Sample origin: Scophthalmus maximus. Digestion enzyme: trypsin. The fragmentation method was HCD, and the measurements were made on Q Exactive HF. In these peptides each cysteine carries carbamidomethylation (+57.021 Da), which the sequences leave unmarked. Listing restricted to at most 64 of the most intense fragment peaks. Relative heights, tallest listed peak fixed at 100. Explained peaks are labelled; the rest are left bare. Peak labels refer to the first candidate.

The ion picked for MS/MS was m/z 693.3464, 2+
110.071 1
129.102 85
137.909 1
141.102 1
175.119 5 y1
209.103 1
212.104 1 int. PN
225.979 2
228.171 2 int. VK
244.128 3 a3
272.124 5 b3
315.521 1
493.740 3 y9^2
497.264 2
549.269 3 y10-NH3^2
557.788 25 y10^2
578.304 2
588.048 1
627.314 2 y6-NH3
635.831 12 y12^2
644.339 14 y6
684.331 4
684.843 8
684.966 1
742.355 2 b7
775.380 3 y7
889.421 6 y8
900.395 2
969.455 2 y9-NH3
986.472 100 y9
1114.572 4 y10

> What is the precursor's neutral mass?
Computed: 1384.678 Da. Method: (m/z − 1.00728) × 2.

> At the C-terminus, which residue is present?
Arginine (R).

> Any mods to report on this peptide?
Nope.

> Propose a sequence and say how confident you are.
DGVKPNMPTAAER
Match probability: 99%
Not ruled out: none